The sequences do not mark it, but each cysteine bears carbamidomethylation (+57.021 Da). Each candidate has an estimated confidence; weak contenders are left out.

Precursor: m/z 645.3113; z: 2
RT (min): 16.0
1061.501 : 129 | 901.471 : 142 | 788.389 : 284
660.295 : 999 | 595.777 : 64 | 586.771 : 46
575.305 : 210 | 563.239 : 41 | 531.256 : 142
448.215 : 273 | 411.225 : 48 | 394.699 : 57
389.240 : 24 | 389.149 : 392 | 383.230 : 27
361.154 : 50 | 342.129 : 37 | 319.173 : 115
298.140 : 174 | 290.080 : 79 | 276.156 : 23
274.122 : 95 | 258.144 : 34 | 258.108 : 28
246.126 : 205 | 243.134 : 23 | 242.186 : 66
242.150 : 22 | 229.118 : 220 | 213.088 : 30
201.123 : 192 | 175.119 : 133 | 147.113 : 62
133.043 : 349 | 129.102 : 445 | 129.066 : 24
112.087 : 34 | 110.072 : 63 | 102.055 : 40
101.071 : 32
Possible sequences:
1. VECLKPDESGR, near certain
Chemical formula: C52H88N16O20S | Mass error: -0.1 ppm | Cleavages seen: 9 of 10 | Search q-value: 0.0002 | Measured neutral mass: 1288.608 Da
Fragment ions:
- 102.055: Imm-E
- 112.087: Imm-R-17
- 133.043: Imm-C(cam)
- 175.119: y1
- 201.123: a2
- 213.088: int PD
- 229.118: b2
- 242.186: int LK
- 246.126: int CL-28
- 274.122: int CL
- 290.080: int EC
- 319.173: y3
- 342.129: int PDE
- 361.154: a3
- 389.149: b3
- 394.699: y7(2+)
- 448.215: y4
- 531.256: y9(2+)
- 563.239: y5
- 586.771: y10-18(2+)
- 595.777: y10(2+)
- 660.295: y6
- 788.389: y7
- 901.471: y8
- 1061.501: y9

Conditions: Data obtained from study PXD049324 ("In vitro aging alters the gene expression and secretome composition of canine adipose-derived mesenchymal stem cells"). Species: Canis lupus familiaris. The digestion used trypsin. Data were collected on Q Exactive Plus.